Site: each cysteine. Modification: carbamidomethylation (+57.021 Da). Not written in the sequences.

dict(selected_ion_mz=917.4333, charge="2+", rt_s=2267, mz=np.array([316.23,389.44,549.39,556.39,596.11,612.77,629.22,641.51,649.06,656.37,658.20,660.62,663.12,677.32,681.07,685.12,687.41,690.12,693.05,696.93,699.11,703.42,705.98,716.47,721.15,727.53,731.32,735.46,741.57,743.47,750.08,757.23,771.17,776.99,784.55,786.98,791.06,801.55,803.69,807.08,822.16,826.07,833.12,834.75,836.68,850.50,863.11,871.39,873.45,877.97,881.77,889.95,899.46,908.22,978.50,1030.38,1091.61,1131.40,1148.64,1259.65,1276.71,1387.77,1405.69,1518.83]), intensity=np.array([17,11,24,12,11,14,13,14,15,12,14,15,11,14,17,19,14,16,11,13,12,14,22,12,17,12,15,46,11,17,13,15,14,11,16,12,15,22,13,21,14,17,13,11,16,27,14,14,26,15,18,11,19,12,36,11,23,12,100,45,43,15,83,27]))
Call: EWIEQGLQDWCITR
Certainty: near certain, 99%
Runners-up: nothing close
Monoisotopic mass: 1832.8516 Da
Precursor mass error: +0.3 ppm
Matched intensity: 43%
Bond coverage: 10 of 13
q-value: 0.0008
Measured neutral mass: 1832.852 Da
Stretches of unproven order: E1-W2, I12-R14
Fragment assignments: 1148.64: y9+, 1405.69: y11+, 735.46: y5+, 1259.65: y10-NH3+, 1276.71: y10+, 978.50: y7+, 1518.83: y12+, 850.50: y6+, 549.39: y4+, 1091.61: y8+, 316.23: b2+, 743.47: b6+, 1387.77: y11-H2O+, 703.42: y11++, 389.44: y3+

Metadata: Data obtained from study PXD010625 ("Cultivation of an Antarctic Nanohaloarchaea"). Recorded for this sample: run type: fraction series; organism: Candidatus Nanohaloarchaeum antarcticus with Halorubrum lacusprofundi (enrichment co-culture); material: cells (whole cell protein extract); extract: SDS-PAGE gel slice, in-gel trypsin digest; fraction: gel slice 175-315 kDa. Proteolysis was carried out with trypsin. Mass spectrometer used: Orbitrap Fusion Lumos. Fragments were measured at unit resolution, so match them within 0.5 m/z.